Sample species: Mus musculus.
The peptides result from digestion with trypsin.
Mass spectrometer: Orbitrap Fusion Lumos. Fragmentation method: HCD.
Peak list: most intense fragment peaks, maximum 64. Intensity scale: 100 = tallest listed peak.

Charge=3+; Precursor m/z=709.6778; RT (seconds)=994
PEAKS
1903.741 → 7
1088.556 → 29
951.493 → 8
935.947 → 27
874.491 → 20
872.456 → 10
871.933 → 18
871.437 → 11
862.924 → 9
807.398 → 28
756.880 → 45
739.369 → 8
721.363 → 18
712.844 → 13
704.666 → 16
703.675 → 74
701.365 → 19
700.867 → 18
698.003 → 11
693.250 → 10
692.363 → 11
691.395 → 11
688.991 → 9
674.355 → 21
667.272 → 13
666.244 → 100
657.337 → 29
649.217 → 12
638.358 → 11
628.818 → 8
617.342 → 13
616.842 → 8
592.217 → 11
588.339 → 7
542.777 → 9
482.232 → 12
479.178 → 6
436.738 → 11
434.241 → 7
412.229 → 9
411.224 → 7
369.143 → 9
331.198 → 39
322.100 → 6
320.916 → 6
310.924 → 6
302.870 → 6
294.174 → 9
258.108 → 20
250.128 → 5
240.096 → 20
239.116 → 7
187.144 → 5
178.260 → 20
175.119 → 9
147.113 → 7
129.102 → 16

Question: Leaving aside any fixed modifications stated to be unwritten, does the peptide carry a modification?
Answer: No.

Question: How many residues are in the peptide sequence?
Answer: It has 19 residues.

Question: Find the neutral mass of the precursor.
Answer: A neutral mass of 2126.012 Da follows from (m/z − 1.00728) × 3.

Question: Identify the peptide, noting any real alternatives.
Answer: {"QQEQTAQGTAPDAVDQQRR": "near certain"}

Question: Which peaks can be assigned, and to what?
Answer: parent-18(3+) (703.675), y14(2+) (756.880), y12(2+) (657.337), y15(2+) (807.398), y17(2+) (935.947), b2-17 (240.096), y16(2+) iso1 (871.933), y13(2+) (721.363), y13-17(2+) (712.844), y16(2+) (871.437), y7(2+) (436.738), y7 (872.456), y4(2+) (294.174), b3-17 (369.143), y16-17(2+) (862.924), y9(2+) (542.777), y1 (175.119), y11(2+) (628.818), b2-18 (239.116)

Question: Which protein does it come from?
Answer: Lipopolysaccharide-responsive and beige-like anchor protein (Lrba, Q9ESE1), residues 1276 to 1294.